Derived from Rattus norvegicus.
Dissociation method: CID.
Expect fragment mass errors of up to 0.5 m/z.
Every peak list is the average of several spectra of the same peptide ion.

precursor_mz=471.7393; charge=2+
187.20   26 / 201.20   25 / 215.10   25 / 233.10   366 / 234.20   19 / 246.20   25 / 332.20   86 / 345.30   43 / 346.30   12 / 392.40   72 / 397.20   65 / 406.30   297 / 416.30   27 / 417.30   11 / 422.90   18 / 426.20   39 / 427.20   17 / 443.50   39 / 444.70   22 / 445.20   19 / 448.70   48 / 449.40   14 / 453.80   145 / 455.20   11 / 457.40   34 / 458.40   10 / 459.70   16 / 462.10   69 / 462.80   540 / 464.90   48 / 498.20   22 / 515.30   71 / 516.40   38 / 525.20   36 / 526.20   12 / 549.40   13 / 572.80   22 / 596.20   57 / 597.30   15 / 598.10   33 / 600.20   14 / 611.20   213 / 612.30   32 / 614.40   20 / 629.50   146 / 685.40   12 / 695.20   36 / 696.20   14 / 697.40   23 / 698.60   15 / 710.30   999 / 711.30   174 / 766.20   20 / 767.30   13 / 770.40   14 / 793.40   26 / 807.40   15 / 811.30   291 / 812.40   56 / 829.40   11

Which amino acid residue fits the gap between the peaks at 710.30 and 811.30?
The distance between the peaks is 101.00, which fits the residue mass of threonine (T), 101.05.

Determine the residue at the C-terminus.
It is arginine (R).

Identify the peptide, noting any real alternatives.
{"MTVTYTAR": "95%"}

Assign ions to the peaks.
m/z 246.20: y2 +AR
m/z 611.20: y5 +TYT
m/z 710.30: y6 +V
m/z 811.30: y7 +T
m/z 406.30: y7(2+)
m/z 233.10: b2 +MT
m/z 332.20: b3 +V
m/z 596.20: b5 +TY
m/z 697.40: b6 +T
m/z 793.40: y7-18
m/z 215.10: b2-18
m/z 462.80: parent-18(2+)
m/z 597.30: b5 13C
m/z 612.30: y5 13C
m/z 711.30: y6 13C
m/z 812.40: y7 13C

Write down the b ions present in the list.
b2, b3, b5 and b6.